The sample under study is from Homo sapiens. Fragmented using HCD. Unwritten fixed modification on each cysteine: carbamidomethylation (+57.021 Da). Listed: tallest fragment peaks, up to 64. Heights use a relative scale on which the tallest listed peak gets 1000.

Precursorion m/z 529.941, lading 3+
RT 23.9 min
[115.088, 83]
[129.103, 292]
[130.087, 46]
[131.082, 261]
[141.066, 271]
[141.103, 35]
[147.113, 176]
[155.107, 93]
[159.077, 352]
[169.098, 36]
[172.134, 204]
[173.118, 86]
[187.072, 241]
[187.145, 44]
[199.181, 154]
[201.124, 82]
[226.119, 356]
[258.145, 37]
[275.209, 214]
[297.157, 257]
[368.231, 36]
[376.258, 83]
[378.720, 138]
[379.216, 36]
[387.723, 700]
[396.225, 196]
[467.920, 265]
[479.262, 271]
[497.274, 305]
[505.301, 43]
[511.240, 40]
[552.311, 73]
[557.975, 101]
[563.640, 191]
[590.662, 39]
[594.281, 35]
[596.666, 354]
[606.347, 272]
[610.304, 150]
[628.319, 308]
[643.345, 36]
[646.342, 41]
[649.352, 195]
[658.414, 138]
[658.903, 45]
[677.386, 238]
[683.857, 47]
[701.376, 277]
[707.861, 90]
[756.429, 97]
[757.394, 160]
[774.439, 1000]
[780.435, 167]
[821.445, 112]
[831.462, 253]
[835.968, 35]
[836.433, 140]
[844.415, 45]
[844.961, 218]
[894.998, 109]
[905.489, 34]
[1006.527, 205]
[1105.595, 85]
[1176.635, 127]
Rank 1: ADPQAVTMPATETKK - 99%
Mods: none
Chemical formula: C67H114N18O24S
Calculated monoisotopic mass: 1586.7974 Da
Share of listed intensity explained: 59%
Protein's organism: Homo sapiens
Observed mass: 1586.801 Da
Ions assigned:
147.113: y(1)
275.209: y(2)
376.258: y(3)
505.301: y(4)
606.347: y(5)
677.386: y(6)
774.439: y(7)
387.723: y(7)++
1006.527: y(9)
1105.595: y(10)
1176.635: y(11)
701.376: y(13)++
467.920: y(13)+++
187.072: b(2)
129.103: y(1)-H2O
130.087: y(1)-NH3
756.429: y(7)-H2O
378.720: y(7)-H2O++
159.077: a(2)
141.103: internal-PA-CO
169.098: internal-PA
201.124: internal-VT
226.119: internal-PQ
297.157: internal-PQA
396.225: internal-PQAV
497.274: internal-PQAVT
628.319: internal-PQAVTM